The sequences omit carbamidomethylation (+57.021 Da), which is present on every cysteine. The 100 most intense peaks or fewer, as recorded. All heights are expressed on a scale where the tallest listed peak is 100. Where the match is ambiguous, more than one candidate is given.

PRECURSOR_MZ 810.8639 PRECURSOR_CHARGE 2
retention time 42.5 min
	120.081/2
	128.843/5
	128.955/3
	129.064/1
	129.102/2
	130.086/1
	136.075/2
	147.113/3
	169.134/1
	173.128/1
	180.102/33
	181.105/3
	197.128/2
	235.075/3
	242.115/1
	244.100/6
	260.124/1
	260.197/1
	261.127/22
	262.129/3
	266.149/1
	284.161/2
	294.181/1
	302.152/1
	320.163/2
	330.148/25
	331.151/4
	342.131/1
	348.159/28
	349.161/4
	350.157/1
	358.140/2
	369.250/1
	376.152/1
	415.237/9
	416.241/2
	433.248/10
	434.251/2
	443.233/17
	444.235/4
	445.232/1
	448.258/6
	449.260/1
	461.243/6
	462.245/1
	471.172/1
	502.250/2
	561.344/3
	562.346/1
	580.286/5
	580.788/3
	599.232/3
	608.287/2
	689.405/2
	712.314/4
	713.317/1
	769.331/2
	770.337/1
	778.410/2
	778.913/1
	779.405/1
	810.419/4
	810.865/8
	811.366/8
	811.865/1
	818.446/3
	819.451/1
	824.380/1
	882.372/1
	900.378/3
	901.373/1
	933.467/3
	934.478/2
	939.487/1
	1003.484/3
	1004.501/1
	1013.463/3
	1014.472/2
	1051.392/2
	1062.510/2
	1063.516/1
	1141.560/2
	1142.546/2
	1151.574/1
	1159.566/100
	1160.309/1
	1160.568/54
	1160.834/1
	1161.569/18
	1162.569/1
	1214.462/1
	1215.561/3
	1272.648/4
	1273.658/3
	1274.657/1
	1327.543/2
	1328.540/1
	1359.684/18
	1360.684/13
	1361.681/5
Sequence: [+42.0106]-SNREDEYDYLFK (prob. 0.90)
Modifications: acetylation on the N-terminus
Formula: C72H101N17O26
Theoretical neutral mass: 1619.7104 Da
Precursor mass error: +1.8 ppm
Bond coverage: 4 of 11
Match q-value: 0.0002
Source protein: small monomeric GTPase (rab11al, A0A2U9AWT6)
Residues: 2-13
Species: Scophthalmus maximus
Order not fixed by the main ion series: S1-D8
Matched peaks: 120.08 Imm-F, 129.10 y1-H2O, 130.09 y1-NH3, 136.08 Imm-Y, 147.11 y1, 294.18 y2, 810.87 precursor 2+, 811.37 precursor 2+ M+1, 811.87 precursor 2+ M+2, 1051.39 b8, 1214.46 b9, 1327.54 b10, 1328.54 b10 M+1
Probable second peptide in the scan: IM[+15.9949]SIPEDEQIGMLK, charge 2, m/z 810.41; its peaks: 260.20 y2, 261.13 b2, 348.16 b3, 448.26 y4, 461.24 b4, 561.34 y5, 689.41 y6, 818.45 y7, 933.47 y8, 1062.51 y9, 1159.57 y10, 1272.65 y11, 1359.68 y12

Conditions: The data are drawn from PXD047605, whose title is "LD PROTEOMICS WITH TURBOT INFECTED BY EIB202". The biological source of the sample is Scophthalmus maximus. The sample: material: liver lipid droplets; time: 48 hours post-injection; treatment: PBS injection (control). enzyme=trypsin. Peptides were fragmented with HCD and the spectra were recorded on Q Exactive HF.